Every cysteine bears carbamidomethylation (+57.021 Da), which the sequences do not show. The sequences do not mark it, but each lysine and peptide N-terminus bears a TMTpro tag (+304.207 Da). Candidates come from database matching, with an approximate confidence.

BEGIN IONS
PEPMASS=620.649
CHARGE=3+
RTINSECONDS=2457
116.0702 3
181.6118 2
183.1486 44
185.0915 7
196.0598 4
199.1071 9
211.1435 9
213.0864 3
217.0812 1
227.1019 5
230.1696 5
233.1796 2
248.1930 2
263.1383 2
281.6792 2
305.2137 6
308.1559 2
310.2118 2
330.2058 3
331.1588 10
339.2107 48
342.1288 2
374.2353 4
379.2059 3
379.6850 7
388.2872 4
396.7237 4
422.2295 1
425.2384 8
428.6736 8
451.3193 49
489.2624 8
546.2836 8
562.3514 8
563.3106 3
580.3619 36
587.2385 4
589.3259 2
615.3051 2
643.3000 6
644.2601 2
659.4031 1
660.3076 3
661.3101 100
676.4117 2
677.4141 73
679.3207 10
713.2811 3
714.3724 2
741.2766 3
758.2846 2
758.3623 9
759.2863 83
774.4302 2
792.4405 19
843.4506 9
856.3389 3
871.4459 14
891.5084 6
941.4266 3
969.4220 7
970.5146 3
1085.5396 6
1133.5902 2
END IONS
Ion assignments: int PI-CO = 183.1486, int DP-CO = 185.0915, int PE-CO = 199.1071, int PI = 211.1435, int DP = 213.0864, int PE = 227.1019, y2-H2O^2 = 281.6792, cleaved tag = 305.2137, int PIV = 310.2118, y3-H2O^2 = 330.2058, y3^2 = 339.2107, int DPE = 342.1288, y4^2 = 396.7237, y9^3 = 425.2384, y1 = 451.3193, b2-H3PO4 = 489.2624, b3-H3PO4 = 546.2836, y2-H2O = 562.3514, y2 = 580.3619, b2 = 587.2385, b3 = 644.2601, y3-H2O = 659.4031, b4-H3PO4 = 661.3101, y3 = 677.4141, b4-H2O = 741.2766, b5-H3PO4 = 758.3623, b4 = 759.2863, y4-H2O = 774.4302, y4 = 792.4405, b5 = 856.3389, b6-H3PO4 = 871.4459, y5 = 891.5084, a6 = 941.4266, b6 = 969.4220, b7-H3PO4 = 970.5146, b8-H3PO4 = 1085.5396
Proposed sequence: S[+79.9663]DGDPIVDPEK
Confidence: 0.99
PTMs: phosphorylation on S1 | Formula: C65[13C]14H129N14[15N]4O30P | Cleavages seen: 9 of 10 | Residues the ladder does not order: S1-D2

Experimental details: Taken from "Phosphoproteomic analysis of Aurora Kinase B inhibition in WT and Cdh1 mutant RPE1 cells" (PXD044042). Derived from Homo sapiens. Recorded for this sample: strain: RPE1; material: cells; tmt mix: wild type and Cdh1 mutant, barasertib and untreated. Digestion of the proteins employed trypsin. The instrument was Orbitrap Eclipse, and the fragmentation method was HCD.